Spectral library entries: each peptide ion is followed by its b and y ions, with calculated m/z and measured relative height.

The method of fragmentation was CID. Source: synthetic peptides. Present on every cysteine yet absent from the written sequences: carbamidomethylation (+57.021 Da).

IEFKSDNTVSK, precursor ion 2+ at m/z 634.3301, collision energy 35
```
234.145  69 y2
243.134  120 b2
303.168  9 b5^2
332.169  1 y6^2
333.213  17 y3
390.202  39 b3
434.261  16 y4
439.733  38 y8^2
468.227  8 b8^2
513.267  999 y9^2
518.297  28 b4
548.304  136 y5
577.788  77 y10^2
605.329  41 b5
663.331  67 y6
720.356  76 b6
750.363  650 y7
834.399  12 b7
878.458  178 y8
935.447  20 b8
1025.526  248 y9
1034.515  65 b9
1121.547  33 b10
1154.569  13 y10
```

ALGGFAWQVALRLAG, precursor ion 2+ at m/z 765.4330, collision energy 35
```
242.150  3 b3
260.160  16 y3
299.171  7 b4
350.229  2 y7^2
414.259  2 y8^2
416.262  59 y4
446.240  19 b5
507.298  7 y9^2
517.277  27 b6
529.346  65 y5
600.383  98 y6
616.351  50 y11^2
635.856  542 b12^2
644.862  28 y12^2
673.372  70 y13^2
692.398  472 b13^2
699.451  173 y7
703.356  69 b7
727.917  999 b14^2
827.510  67 y8
831.415  27 b8
930.483  41 b9
1001.520  64 b10
1013.589  47 y9
1084.626  48 y10
1114.604  82 b11
1231.695  10 y11
1270.705  56 b12
1288.716  20 y12
1345.738  7 y13
1383.790  8 b13
1458.822  2 y14
```

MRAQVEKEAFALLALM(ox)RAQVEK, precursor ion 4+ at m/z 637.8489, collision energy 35
```
180.097  1 b3^2
244.126  34 b4^2
244.145  34 y6^3
252.145  3 y4^2
276.155  73 y2
288.149  45 b2
293.660  6 b5^2
354.531  12 y9^3
358.181  24 b6^2
359.186  69 b3
375.224  86 y3
392.225  8 y10^3
397.538  19 b10^3
421.217  23 b11^3
422.229  67 b7^2
429.920  139 y11^3
439.232  40 y7^2
453.599  25 y12^3
486.750  395 b8^2
487.245  438 b4
495.774  88 y8^2
496.606  79 b13^3
502.622  25 y13^3
503.282  70 y4
520.285  37 b14^3
522.269  359 b9^2
526.301  22 y14^3
531.292  198 y9^2
569.315  93 y15^3
574.320  212 y5
586.313  434 b5
587.834  364 y10^2
595.803  165 b10^2
631.322  4 b11^2
644.376  178 y11^2
679.895  611 y12^2
682.704  160 b18^3
687.864  304 b12^2
715.356  862 b6
725.391  231 b19^3
730.421  109 y6
730.737  109 y19^3
744.406  270 b13^2
753.429  992 y13^2
754.416  411 y20^3
758.413  215 b20^3
779.924  190 b14^2
788.948  930 y14^2
801.428  147 b21^3
806.449  77 y21^3
836.466  130 b15^2
843.451  438 b7
853.469  999 y15^2
877.456  86 y7
909.984  42 b16^2
917.516  234 y16^2
972.493  77 b8
982.038  31 y17^2
988.034  22 b17^2
990.540  62 y8
1023.553  130 b18^2
1031.572  29 y18^2
1043.530  43 b9
1061.577  55 y9
1087.582  105 b19^2
1095.601  7 y19^2
1137.116  7 b20^2
1174.661  9 y10
1190.599  10 b10
1201.638  10 b21^2
1209.170  3 y21^2
1261.636  2 b11
1287.745  1 y11
1374.720  3 b12
```

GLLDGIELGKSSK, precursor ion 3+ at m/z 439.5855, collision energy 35
```
147.113  1 y1
171.113  65 b2
225.140  1 y4^2
234.145  1 y2
253.650  1 y5^2
284.197  27 b3
310.192  3 y6^2
321.177  1 y3
374.714  3 y7^2
399.224  12 b4
431.256  5 y8^2
449.272  1 y4
456.245  1 b5
459.766  41 y9^2
506.293  1 y5
517.280  261 y10^2
569.329  1 b6
573.822  999 y11^2
585.822  1 b12^2
619.377  2 y6
630.364  1 y12^2
698.372  2 b7
748.420  1 y7
811.456  1 b8
868.477  1 b9
918.525  1 y9
```

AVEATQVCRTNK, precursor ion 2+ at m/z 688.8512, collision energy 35
```
261.156  73 y2
300.155  210 b3
362.203  90 y3
371.193  80 b4
453.235  36 y7^2
472.240  135 b5
503.759  183 y8^2
508.253  35 b9^2
518.305  303 y4
539.277  793 y9^2
558.777  84 b10^2
600.299  156 b6
603.798  999 y10^2
615.798  124 b11^2
653.333  227 y11^2
678.335  842 y5
699.367  73 b7
777.404  729 y6
859.398  88 b8
905.462  557 y7
1006.510  544 y8
1015.499  252 b9
1077.547  209 y9
1116.547  222 b10
1206.590  176 y10
1230.590  349 b11
```

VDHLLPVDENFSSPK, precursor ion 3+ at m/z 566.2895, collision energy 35
```
166.102  5 y3^2
215.103  33 b2
233.126  44 b4^2
244.166  261 y2
283.153  18 y5^2
289.668  43 b5^2
331.198  505 y3
338.195  393 b6^2
340.174  82 y6^2
352.162  5 b3
387.729  826 b7^2
404.695  203 y7^2
418.230  475 y4
445.243  332 b8^2
462.209  265 y8^2
465.246  176 b4
509.764  999 b9^2
511.743  98 y9^2
560.269  836 y10^2
565.298  7 y5
578.330  842 b5
616.812  218 y11^2
640.320  525 b11^2
673.354  23 y12^2
675.382  247 b6
679.341  527 y6
683.836  429 b12^2
727.352  263 b13^2
741.883  69 y13^2
774.451  457 b7
799.396  169 y14^2
808.384  156 y7
889.478  181 b8
923.411  572 y8
1018.520  130 b9
1022.479  20 y9
1132.563  26 b10
```

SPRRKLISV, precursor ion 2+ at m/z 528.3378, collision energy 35
```
185.092  20 b2
205.118  130 y2
249.151  5 b4^2
313.198  143 b5^2
318.202  33 y3
341.193  48 b3
358.245  23 y6^2
369.740  95 b6^2
426.282  342 b7^2
431.286  46 y4
436.295  167 y7^2
469.798  999 b8^2
484.822  213 y8^2
497.294  363 b4
559.381  166 y5
625.389  31 b5
715.482  160 y6
738.473  22 b6
851.557  3 b7
871.584  9 y7
938.589  9 b8
```

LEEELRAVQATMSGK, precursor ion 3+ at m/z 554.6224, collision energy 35
```
204.134  5 y2
243.134  114 b2
262.131  7 y5^2
291.166  9 y3
297.649  11 y6^2
361.679  31 y7^2
372.177  17 b3
385.706  35 b6^2
411.213  20 y8^2
421.224  50 b7^2
422.207  20 y4
470.759  130 b8^2
501.219  139 b4
523.254  81 y5
524.782  45 y10^2
534.788  106 b9^2
570.306  41 b10^2
581.324  81 y11^2
594.292  87 y6
620.830  16 b11^2
645.845  77 y12^2
710.367  999 y13^2
722.350  175 y7
729.867  13 b13^2
758.377  31 b14^2
770.404  17 b6
774.888  122 y14^2
821.419  8 y8
841.441  26 b7
892.456  25 y9
940.510  23 b8
1068.568  3 b9
1139.605  1 b10
```